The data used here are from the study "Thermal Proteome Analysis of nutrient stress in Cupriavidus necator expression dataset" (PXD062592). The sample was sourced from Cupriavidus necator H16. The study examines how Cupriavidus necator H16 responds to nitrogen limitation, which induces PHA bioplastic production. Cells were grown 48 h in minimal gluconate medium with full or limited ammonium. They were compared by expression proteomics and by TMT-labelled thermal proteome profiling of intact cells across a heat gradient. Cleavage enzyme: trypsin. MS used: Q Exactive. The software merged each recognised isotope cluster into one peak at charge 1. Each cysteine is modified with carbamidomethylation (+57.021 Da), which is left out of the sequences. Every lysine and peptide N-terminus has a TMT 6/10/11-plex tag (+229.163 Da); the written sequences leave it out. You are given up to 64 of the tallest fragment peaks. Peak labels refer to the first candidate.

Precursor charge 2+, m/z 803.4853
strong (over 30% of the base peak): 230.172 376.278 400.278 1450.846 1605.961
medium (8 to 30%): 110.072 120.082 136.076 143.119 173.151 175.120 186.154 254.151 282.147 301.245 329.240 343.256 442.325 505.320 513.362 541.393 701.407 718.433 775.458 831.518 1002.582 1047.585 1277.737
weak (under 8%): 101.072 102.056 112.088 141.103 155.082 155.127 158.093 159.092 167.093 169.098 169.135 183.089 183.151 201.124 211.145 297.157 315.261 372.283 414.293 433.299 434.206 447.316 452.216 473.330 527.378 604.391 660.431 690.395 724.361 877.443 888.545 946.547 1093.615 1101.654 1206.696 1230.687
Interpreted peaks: [(376.278, "y1"), (505.320, "y2"), (604.391, "y3"), (718.433, "y4"), (831.518, "y5"), (946.547, "y6"), (1093.615, "y7"), (1206.696, "y8"), (1277.737, "y9"), (329.240, "b1"), (400.278, "b2"), (513.362, "b3"), (660.431, "b4"), (775.458, "b5"), (888.545, "b6"), (1002.582, "b7"), (1101.654, "b8"), (701.407, "y4-NH3"), (301.245, "a1"), (372.283, "a2"), (1605.961, "parent"), (102.056, "imm. E"), (120.082, "imm. F"), (230.172, "whole tag")]
Hits:
1. VALFDLNVEK (very strong)
Modifications: only the fixed ones
Formula: C69[13C]8H126N14[15N]2O20
Monoisotopic mass: 1604.9543 Da
Precursor error: +1.1 ppm
Backbone bonds with an ion: 9 of 9
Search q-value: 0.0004
Observed mass: 1604.956 Da
Order taken from the database: none